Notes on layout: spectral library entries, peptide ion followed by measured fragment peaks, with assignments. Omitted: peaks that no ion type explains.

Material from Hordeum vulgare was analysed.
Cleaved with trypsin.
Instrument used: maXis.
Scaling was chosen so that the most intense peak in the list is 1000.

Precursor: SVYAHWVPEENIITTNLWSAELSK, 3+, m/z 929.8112
329.183,27 "TNL internal"
347.231,605 "y3"
356.146,133 "PEE internal"
430.230,117 "ITTN internal"
470.191,411 "PEEN internal"
474.198,25 "WSAE internal"
476.273,535 "y4"
547.313,449 "y5"
558.266,57 "b5"
583.275,261 "PEENI internal"
599.790,47 "b10^2"
616.330,111 "y6-18"
634.343,993 "y6"
656.805,85 "b11^2"
657.307,91 "b11^2+i"
681.873,81 "y12^2"
696.361,82 "PEENII internal"
713.345,209 "b12^2"
744.355,103 "b6"
769.888,64 "b13^2"
820.424,1000 "y7"
843.419,741 "b7"
933.506,191 "y8"
1047.555,221 "y9"
1148.601,165 "y10"
1198.572,30 "b10"
1249.649,260 "y11"
1312.605,43 "b11"
1362.735,104 "y12"
Posterior probability: 99%